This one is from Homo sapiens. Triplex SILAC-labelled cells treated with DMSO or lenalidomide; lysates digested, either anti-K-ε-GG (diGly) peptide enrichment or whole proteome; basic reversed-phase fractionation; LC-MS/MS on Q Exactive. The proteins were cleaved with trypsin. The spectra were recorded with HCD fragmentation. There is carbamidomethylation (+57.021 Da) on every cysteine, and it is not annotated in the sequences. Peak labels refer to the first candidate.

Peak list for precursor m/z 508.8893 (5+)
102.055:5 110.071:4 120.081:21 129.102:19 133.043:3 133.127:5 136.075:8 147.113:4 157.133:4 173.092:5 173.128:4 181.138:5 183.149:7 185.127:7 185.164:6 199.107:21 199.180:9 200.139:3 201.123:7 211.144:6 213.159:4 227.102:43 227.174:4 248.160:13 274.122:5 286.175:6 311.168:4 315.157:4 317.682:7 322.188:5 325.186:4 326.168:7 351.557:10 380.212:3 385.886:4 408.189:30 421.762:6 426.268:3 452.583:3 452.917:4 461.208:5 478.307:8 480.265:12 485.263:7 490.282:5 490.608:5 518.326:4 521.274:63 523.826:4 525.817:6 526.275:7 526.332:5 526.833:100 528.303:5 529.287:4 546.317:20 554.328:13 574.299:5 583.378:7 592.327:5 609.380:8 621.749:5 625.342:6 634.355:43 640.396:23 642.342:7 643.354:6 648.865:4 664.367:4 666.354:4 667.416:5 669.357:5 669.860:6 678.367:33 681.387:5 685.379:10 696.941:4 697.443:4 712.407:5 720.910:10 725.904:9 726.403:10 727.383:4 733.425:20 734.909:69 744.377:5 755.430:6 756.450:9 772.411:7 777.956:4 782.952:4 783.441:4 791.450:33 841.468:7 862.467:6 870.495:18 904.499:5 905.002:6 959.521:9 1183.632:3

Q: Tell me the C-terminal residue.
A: K, that is, lysine.

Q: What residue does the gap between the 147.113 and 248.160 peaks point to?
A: The residue matching the gap of 101.047 is threonine (T), residue mass 101.048.

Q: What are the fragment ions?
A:
147.113	y1 +K
248.160	y2 +T
408.189	y3 +C
521.274	y4 +L
634.355	y5 +I
317.682	y5^2+
733.425	y6 +V
862.467	y7 +E
959.521	y8 +P
480.265	y8^2+
666.354	b6
592.327	b10^2+
678.367	b12^2+ +TA
452.583	b12^3+
734.909	b13^2+ +L
791.450	b14^2+ +I
904.499	b16^2+ +PE
129.102	y1-H2O
669.357	b12-H2O^2+
669.860	b12-NH3^2+
725.904	b13-H2O^2+
726.403	b13-NH3^2+
157.133	int AL-CO
173.092	int TA
173.128	int LS-CO
183.149	int IP-CO
185.127	int AL
185.164	int VI-CO
199.107	int PE-CO
199.180	int LI-CO
201.123	int LS
211.144	int IP
213.159	int VI
227.102	int PE
227.174	int LI
274.122	int LC
286.175	int ITA
326.168	int PEV
102.055	immonium E
110.071	immonium H
120.081	immonium F
133.043	immonium C(cam)
452.917	b12^3+ isotope
905.002	b16^2+ isotope

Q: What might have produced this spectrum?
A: KLSAEHKEFITALIPEVILCTK (confidence 99%)

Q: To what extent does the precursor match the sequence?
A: The m/z calculates to 508.8890, so the error is +0.7 ppm.

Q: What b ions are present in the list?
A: b6, b10, b12, b13, b14 and b16.

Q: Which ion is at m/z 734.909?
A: m/z 734.909: b13^2+, the first 13 residues (KLSAEHKEFITAL), charge 2+.

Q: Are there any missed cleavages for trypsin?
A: 2 missed: after K1 and K7.